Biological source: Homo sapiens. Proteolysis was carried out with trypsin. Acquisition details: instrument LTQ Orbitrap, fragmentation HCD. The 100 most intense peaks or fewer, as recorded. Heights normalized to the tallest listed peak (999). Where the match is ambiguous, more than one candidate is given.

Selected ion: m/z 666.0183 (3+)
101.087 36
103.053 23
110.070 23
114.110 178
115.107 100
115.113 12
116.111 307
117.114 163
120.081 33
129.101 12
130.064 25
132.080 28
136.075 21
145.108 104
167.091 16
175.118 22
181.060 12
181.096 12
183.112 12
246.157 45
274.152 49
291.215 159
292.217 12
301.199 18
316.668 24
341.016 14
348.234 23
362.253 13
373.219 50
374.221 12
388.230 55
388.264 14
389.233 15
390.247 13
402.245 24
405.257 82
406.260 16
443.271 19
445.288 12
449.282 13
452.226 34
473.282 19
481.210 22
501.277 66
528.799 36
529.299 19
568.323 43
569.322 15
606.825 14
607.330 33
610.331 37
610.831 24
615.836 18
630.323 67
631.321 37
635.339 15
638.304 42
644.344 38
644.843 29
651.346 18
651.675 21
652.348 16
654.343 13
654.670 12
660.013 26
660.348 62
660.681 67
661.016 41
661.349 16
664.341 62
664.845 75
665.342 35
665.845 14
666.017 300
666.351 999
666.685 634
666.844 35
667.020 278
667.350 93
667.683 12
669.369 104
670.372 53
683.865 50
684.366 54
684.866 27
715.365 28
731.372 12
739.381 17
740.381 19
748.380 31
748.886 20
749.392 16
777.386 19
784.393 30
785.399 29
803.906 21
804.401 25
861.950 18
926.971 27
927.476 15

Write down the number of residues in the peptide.
12 residues.

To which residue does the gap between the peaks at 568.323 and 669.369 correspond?
That is a gap of 101.046, so it matches threonine (T) (residue mass 101.048).

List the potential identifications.
[+144.1021]-EVQEFYK[+144.1021]DTYNK[+144.1021], probability 99%

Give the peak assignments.
tag reporter (114.11) | tag reporter (115.11) | tag reporter (115.11) | tag reporter (116.11) | tag reporter (117.11) | Imm-F (120.08) | Imm-Y (136.08) | whole tag (145.11) | a1 (246.16) | b1 (274.15) | y1 (291.22) | y1 13C (292.22) | b2 (373.22) | b2 13C (374.22) | y2-NH3 (388.23) | y2-NH3 13C (389.23) | y2 (405.26) | y2 13C (406.26) | a3 (473.28) | b3 (501.28) | y6++ (528.80) | y6++ 13C (529.30) | y3 (568.32) | y3 13C (569.32) | b7++ (606.83) | y7++ (610.33) | y7++ 13C (610.83) | b4 (630.32) | b4 13C (631.32) | precursor-H2O+++ (660.01) | b8++ (664.34) | b8++ 13C (664.85) | b8++ 13C2 (665.34) | b8++ 13C3 (665.85) | precursor+++ (666.02) | y4 (669.37) | y4 13C (670.37) | y8++ (683.87) | y8++ 13C (684.37) | y8++ 13C2 (684.87) | y9-H2O++ (739.38) | y9++ (748.38) | y9++ 13C (748.89) | a5 (749.39) | b5 (777.39) | y5 (784.39) | y5 13C (785.40) | y10-NH3++ (803.91) | y10-NH3++ 13C (804.40) | y11++ (861.95)

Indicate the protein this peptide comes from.
CD9 antigen (CD9, P21926), residues 120 to 131.

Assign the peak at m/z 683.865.
The ion at m/z 683.865 is y8++, corresponding to the last 8 residues (FYKDTYNK), charge 2+.

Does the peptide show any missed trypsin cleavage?
1 (after K7).

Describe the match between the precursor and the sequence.
Expected m/z 666.0178; deviation +0.8 ppm.